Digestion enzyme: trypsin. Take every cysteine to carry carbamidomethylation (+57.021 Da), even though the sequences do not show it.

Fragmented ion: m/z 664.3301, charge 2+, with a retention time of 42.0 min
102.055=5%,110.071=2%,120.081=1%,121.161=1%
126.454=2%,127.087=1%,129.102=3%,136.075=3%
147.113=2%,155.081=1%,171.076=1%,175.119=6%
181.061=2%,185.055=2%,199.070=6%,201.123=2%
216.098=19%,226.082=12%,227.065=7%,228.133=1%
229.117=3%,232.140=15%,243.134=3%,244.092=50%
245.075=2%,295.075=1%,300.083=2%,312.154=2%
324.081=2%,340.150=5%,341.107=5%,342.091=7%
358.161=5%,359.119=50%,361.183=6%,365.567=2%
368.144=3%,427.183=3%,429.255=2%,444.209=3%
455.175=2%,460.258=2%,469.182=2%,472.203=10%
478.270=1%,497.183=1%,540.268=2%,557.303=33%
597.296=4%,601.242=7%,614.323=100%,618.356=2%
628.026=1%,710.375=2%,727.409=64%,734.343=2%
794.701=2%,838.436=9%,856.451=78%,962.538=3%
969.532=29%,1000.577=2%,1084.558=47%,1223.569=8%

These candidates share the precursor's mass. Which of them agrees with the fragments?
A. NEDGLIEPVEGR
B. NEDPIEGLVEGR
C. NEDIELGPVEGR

The answer is C, NEDIELGPVEGR.

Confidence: 0.99
Annotation:
y6: 614.323
y8: 856.451
y7: 727.409
b3: 359.119
b2: 244.092
y10: 1084.558
y5: 557.303
y9: 969.532
a2: 216.098
y2: 232.140
b2-H2O: 226.082
b4: 472.203
y8-H2O: 838.436
b5: 601.242
b3-NH3: 342.091
b2-NH3: 227.065
y1: 175.119
y3: 361.183
internal EDI: 358.161
internal EDI-H2O: 340.150
b3-H2O: 341.107
immonium E: 102.055
y6-NH3: 597.296
a4: 444.209
internal DI: 229.117
internal IE: 243.134
internal DI-CO: 201.123
internal ED: 245.075
y7-NH3: 710.375
b4-NH3: 455.175
internal GP: 155.081
internal GP-CO: 127.087